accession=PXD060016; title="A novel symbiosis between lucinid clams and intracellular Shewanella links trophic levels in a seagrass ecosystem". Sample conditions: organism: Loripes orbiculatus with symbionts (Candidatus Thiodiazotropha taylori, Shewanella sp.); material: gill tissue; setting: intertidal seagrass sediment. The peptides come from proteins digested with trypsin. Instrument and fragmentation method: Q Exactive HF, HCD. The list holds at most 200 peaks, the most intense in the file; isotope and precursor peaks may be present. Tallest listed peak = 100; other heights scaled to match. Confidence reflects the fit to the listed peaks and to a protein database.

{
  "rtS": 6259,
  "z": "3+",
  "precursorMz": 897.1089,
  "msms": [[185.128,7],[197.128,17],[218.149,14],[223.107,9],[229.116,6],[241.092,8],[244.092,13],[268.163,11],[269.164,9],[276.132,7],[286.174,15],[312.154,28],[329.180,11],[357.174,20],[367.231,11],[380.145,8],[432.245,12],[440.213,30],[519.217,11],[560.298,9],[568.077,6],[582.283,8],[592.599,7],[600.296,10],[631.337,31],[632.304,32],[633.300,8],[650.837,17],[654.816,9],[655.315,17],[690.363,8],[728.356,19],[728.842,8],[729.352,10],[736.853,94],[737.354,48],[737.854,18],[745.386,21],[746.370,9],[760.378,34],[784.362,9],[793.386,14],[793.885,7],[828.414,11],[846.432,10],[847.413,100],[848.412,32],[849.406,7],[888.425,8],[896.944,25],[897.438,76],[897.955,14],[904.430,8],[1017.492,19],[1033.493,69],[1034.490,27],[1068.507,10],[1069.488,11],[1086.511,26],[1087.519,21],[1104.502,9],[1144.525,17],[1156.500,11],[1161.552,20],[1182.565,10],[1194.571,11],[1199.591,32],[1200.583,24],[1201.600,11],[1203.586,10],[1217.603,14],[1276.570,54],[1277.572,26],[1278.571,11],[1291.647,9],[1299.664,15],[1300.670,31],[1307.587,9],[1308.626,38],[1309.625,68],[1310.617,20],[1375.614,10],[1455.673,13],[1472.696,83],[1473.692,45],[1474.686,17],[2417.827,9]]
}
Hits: {"IDQFQLTNGSLPVDQWSEAQDVAK": "very high, 99%"}
Mods: none
Elemental formula: C118H181N31O41
Calculated monoisotopic mass: 2688.3031 Da
Error: +0.6 ppm
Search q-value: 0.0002
From protein: Uncharacterized protein (JAZ07_24795, A0A9E4N8T6)
Residues: 183-206
Measured neutral mass: 2688.305 Da
Peak labels: 197.128 [int. PV]; 218.149 [y2]; 229.116 [b2]; 244.092 [int. DQ]; 276.132 [int. QF]; 312.154 [int. PVD]; 329.180 [a3]; 357.174 [b3]; 432.245 [y4]; 440.213 [int. PVDQ]; 519.217 [int. DQFQ]; 560.298 [y5]; 631.337 [y6]; 632.304 [b5]; 728.356 [b6-NH3]; 729.352 [b6-NH3 M+1]; 736.853 [y13(2+)]; 737.354 [y13(2+) M+1]; 737.854 [y13(2+) M+2]; 745.386 [b6]; 760.378 [y7]; 793.386 [y14(2+)]; 793.885 [y14(2+) M+1]; 828.414 [b7-H2O]; 846.432 [b7]; 847.413 [y8]; 848.412 [y8 M+1]; 1017.492 [b9]; 1033.493 [y9]; 1034.490 [y9 M+1]; 1086.511 [b10-H2O]; 1087.519 [b10-H2O M+1]; 1144.525 [y10-NH3]; 1161.552 [y10]; 1199.591 [b11-H2O]; 1200.583 [b11-H2O M+1]; 1217.603 [b11]; 1276.570 [y11]; 1277.572 [y11 M+1]; 1278.571 [y11 M+2]; 1455.673 [y13-NH3]; 1472.696 [y13]; 1473.692 [y13 M+1]; 1474.686 [y13 M+2]